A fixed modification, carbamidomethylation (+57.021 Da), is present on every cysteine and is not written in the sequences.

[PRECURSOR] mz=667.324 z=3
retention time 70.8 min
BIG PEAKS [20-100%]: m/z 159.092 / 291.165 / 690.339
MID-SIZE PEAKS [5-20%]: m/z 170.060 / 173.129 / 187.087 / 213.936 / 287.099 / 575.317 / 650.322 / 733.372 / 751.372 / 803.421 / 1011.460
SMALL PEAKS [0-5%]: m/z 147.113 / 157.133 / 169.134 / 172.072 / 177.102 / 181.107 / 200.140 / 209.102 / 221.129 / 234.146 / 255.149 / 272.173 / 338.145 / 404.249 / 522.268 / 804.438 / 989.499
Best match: AIAHEGATMEWIDGNIGSK
Estimated probability: 0.99
Lower-ranked matches: nothing close
Chemical formula: C86H134N24O29S
Calculated monoisotopic mass: 1998.9469 Da
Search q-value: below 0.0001
Measured neutral mass: 1998.950 Da
Fragment assignments:
m/z 147.11: y1
m/z 157.13: a2
m/z 159.09: imm W
m/z 172.07: internal GN
m/z 181.11: internal AH-CO
m/z 209.10: internal AH
m/z 234.15: y2
m/z 287.10: internal DGN
m/z 291.17: y3
m/z 338.15: internal AHE
m/z 404.25: y4
m/z 522.27: b5
m/z 575.32: y6
m/z 650.32: b7
m/z 690.34: y7
m/z 733.37: b8-H2O
m/z 751.37: b8
m/z 803.42: y8
m/z 989.50: y9
m/z 1011.46: b10

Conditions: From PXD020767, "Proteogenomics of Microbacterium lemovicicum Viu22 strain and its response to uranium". The origin of the sample is Microbacterium sp. LEw-1055. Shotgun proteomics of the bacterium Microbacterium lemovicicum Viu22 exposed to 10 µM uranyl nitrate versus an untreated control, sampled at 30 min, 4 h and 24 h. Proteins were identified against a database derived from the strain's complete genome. Recorded for this sample: strain: Viu22. The protein sample was treated with trypsin for digestion. Spectra were acquired on Q Exactive HF.